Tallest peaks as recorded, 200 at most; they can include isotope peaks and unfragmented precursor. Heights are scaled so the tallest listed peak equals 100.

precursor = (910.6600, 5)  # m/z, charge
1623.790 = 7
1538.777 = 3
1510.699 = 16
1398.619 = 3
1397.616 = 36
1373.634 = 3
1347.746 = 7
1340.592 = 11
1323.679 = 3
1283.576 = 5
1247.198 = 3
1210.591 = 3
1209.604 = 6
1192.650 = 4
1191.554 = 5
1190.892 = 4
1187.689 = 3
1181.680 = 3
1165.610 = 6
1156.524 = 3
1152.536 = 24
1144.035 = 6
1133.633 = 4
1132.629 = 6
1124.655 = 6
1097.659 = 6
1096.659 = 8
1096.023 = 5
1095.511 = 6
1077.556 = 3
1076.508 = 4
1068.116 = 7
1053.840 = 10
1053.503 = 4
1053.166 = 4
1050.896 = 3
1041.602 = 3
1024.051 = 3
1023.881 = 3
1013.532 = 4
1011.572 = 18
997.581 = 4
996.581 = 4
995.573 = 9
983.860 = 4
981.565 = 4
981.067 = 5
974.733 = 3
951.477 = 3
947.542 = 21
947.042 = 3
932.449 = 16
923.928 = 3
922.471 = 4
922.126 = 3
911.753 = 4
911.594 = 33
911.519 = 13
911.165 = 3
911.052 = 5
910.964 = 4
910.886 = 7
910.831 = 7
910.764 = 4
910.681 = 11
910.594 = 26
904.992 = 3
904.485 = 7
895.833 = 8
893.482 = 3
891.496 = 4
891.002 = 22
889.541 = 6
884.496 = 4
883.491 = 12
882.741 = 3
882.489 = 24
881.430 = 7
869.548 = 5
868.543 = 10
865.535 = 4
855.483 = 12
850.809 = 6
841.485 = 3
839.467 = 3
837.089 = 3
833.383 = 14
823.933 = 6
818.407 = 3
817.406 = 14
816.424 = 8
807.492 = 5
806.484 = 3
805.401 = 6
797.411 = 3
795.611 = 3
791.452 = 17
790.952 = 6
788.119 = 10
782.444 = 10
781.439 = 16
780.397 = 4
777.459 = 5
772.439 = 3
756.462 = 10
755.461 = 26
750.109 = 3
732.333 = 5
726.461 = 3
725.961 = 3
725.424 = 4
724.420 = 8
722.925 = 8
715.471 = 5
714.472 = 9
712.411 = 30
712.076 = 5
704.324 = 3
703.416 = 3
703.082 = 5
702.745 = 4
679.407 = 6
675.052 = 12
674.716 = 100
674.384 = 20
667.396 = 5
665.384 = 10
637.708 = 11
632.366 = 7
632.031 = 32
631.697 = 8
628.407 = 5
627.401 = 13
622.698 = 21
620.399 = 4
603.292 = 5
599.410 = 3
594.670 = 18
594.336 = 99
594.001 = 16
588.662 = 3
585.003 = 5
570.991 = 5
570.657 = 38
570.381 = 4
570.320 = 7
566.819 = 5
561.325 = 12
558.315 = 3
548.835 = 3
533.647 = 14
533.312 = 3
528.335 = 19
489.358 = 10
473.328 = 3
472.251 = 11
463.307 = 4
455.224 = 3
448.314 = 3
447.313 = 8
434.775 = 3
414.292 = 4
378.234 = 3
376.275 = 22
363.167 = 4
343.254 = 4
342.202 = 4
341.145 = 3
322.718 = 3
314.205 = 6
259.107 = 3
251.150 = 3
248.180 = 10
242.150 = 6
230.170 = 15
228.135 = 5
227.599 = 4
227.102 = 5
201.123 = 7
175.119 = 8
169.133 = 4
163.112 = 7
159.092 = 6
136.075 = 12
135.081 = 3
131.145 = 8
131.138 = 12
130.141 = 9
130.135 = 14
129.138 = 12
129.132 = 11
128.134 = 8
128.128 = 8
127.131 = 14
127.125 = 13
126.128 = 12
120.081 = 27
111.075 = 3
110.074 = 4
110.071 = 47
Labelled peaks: 376.28 [y1 +K[TMT6plex]]; 447.31 [y2 +A]; 667.40 [y4 +GY]; 724.42 [y5 +G]; 781.44 [y6 +G]; 882.49 [y7 +T]; 995.57 [y8 +L]; 1132.63 [y9 +H]; 566.82 [y9(2+)]; 343.25 [b1 +[TMT6plex]-L]; 414.29 [b2 +A]; 528.34 [b3 +N]; 627.40 [b4 +V]; 755.46 [b5 +Q]; 868.54 [b6 +L]; 1096.66 [b8 +LD]; 922.13 [b24(3+)]; 1053.17 [b27(3+) +MFD]; 599.41 [a4]; 242.15 [int(GAI)]; 342.20 [int(LLD)]; 110.07 [immonium H]; 120.08 [immonium F]; 136.08 [immonium Y]; 230.17 [intact tag]; 126.13 [tag reporter]; 127.13 [tag reporter]; 127.13 [tag reporter]; 128.13 [tag reporter]; 128.13 [tag reporter]; 129.13 [tag reporter]; 129.14 [tag reporter]; 130.14 [tag reporter]; 130.14 [tag reporter]; 131.14 [tag reporter]; 131.15 [tag reporter]; 111.08 [immonium H iso1]; 448.31 [y2 iso1]; 628.41 [b4 iso1]; 725.42 [y5 iso1]; 756.46 [b5 iso1]; 782.44 [y6 iso1]; 869.55 [b6 iso1]; 883.49 [y7 iso1]; 884.50 [y7 iso2]; 996.58 [y8 iso1]; 997.58 [y8 iso2]; 1053.50 [b27(3+) iso1]; 1053.84 [b27(3+) iso2]; 1097.66 [b8 iso1]; 1133.63 [y9 iso1]
Candidates:
1) [TMT6plex]-LANVQLLDIDGGFVHSDGAISC[Carbamidomethyl]HDMFDFLHLTGGGYAK[TMT6plex] (fairly confident, 90%)
Chemical formula: C198[13C]8H312N50[15N]2O60S2 | Monoisotopic mass: 4548.2612 Da | Mass error: +0.5 ppm | Bonds covered: 17 of 37 | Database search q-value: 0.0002 | Protein match: Platelet-activating factor acetylhydrolase IB subunit alpha2 (Pafah1b2, Q61206) | Taxon: Mus musculus | Residues the ladder does not order: L7-D8, I9-D24, M25-D27, F28-L29, G35-Y36

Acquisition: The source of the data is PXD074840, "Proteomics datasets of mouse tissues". Taxonomy: Mus musculus. Recorded for this sample: strain: C57BL/6N; sex: male and female mixed in TMT set. Digestion of the proteins employed trypsin. Spectra were acquired by HCD fragmentation; the instrument was Orbitrap Exploris 240.